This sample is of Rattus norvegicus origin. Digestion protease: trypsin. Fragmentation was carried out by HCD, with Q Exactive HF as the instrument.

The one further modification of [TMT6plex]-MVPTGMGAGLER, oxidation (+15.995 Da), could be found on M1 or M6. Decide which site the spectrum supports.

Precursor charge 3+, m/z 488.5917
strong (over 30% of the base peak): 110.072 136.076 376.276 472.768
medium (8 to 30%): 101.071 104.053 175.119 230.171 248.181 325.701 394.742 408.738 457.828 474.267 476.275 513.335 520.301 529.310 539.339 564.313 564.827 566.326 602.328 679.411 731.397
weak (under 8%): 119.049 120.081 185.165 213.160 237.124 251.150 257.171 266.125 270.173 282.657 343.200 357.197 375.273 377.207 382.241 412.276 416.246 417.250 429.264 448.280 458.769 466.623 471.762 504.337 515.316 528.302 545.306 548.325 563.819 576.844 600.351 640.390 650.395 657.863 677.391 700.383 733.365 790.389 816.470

The peptide is [TMT6plex]-M[Oxidation]VPTGMGAGLER; the site is M1. What is seen for b1 at 377.207, b2 at 476.275 and b5 at 731.397 fits M1 and does not fit M6.

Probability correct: 99%
Identified fragments: 104.053 -> imm. M, 175.119 -> y1, 230.171 -> intact tag, 377.207 -> b1, 412.276 -> b2-CH4SO, 417.250 -> y3, 448.280 -> a2, 474.267 -> y4, 476.275 -> b2, 545.306 -> y5, 602.328 -> y6, 731.397 -> b5, 733.365 -> y7, 790.389 -> y8
Likely interfering peptide: [TMT6plex]-AQHLHQLAADTYK[TMT6plex] (4+), giving 376.276 -> y1, 429.264 -> b2, 539.339 -> y2, 566.326 -> b3, 640.390 -> y3, 679.411 -> b4, 816.470 -> b5